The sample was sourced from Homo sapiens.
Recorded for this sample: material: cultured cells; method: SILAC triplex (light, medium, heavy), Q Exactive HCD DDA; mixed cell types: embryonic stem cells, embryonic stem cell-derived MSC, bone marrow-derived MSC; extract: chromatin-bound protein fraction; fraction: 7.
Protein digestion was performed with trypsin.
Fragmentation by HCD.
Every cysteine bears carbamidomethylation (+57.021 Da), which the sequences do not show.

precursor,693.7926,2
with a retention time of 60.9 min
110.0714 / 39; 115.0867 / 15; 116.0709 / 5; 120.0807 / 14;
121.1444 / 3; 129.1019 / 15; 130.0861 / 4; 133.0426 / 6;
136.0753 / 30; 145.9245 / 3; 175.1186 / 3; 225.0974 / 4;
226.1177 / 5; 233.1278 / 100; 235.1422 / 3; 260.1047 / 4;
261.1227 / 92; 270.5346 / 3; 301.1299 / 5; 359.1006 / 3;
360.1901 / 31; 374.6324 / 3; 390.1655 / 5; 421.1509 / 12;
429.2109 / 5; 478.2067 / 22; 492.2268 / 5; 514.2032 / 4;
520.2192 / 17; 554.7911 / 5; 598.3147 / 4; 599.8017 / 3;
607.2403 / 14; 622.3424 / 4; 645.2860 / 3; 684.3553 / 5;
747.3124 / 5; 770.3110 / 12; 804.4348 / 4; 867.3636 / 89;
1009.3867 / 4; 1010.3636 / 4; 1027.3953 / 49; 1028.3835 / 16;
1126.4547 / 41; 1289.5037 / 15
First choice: PYVCPYEGCNK (confidence 0.99)
Molecular formula: C60H87N15O19S2; Theoretical neutral mass: 1385.5744 Da; Matched intensity: 69%; Protein match: Zinc finger protein GLIS2 (GLIS2, Q9BZE0); Protein positions: 262-272; Order not shown by the fragments: P1-Y2, Y6-E7, G8-K11
Peak labels:
110.0714 / 39 ?; 115.0867 / 15 ?; 116.0709 / 5 ?; 120.0807 / 14 ?;
121.1444 / 3 ?; 129.1019 / 15 y1-18; 130.0861 / 4 y1-17; 133.0426 / 6 Imm-C(cam);
136.0753 / 30 Imm-Y; 145.9245 / 3 ?; 175.1186 / 3 ?; 225.0974 / 4 ?;
226.1177 / 5 ?; 233.1278 / 100 a2; 235.1422 / 3 ?; 260.1047 / 4 int VC;
261.1227 / 92 b2; 270.5346 / 3 ?; 301.1299 / 5 ?; 359.1006 / 3 ?;
360.1901 / 31 b3; 374.6324 / 3 ?; 390.1655 / 5 int PYE; 421.1509 / 12 int CPY;
429.2109 / 5 ?; 478.2067 / 22 y4; 492.2268 / 5 a4; 514.2032 / 4 y8(2+);
520.2192 / 17 b4; 554.7911 / 5 ?; 598.3147 / 4 ?; 599.8017 / 3 ?;
607.2403 / 14 ?; 622.3424 / 4 ?; 645.2860 / 3 ?; 684.3553 / 5 ?;
747.3124 / 5 ?; 770.3110 / 12 y6; 804.4348 / 4 ?; 867.3636 / 89 y7;
1009.3867 / 4 y8-18; 1010.3636 / 4 y8-17; 1027.3953 / 49 y8; 1028.3835 / 16 ?;
1126.4547 / 41 ?; 1289.5037 / 15 ?